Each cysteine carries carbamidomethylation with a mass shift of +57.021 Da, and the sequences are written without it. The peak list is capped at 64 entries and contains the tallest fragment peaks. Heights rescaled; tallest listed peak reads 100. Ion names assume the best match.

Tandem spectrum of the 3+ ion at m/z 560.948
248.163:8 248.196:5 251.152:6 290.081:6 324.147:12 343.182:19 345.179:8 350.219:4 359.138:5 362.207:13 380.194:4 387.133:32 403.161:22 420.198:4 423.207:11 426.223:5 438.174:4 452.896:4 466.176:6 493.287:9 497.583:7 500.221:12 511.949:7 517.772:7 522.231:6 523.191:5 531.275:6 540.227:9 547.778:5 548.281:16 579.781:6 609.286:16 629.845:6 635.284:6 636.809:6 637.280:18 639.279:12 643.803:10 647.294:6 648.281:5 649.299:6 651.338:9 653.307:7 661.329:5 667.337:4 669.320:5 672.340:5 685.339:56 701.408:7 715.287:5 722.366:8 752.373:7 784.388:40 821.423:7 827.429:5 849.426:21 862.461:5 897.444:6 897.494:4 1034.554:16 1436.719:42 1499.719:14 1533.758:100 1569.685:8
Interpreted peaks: 248.163 (y2 +TK), 362.207 (y3 +N), 548.281 (y4 +W), 685.339 (y5 +H), 897.494 (y7 +LV), 1034.554 (y8 +H), 517.772 (y8++), 1436.719 (y11 +CEL), 1533.758 (y12 +P), 647.294 (b5), 897.444 (b7 +HL), 345.179 (y3-NH3), 667.337 (y5-H2O), 629.845 (y10-H2O++), 350.219 (internal HLV), 380.194 (internal ELH), 387.133 (internal PCE), 500.221 (internal PCEL), 540.227 (internal CELH), 637.280 (internal PCELH)
Call: FPCELHLVHWNTK (0.99)
PTMs: only the fixed ones; Theoretical neutral mass: 1679.8242 Da; Share of listed intensity explained: 49%; Backbone bonds with an ion: 9 of 12; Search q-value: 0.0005; Measured neutral mass: 1679.822 Da; Order not shown by the fragments: C3-L5, T12-K13

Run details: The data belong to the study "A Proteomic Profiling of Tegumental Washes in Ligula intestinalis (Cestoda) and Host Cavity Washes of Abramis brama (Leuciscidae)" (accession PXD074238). The sample: extract: PBS wash with protease inhibitors. Proteins were subjected to digestion with trypsin. Measured on timsTOF Pro.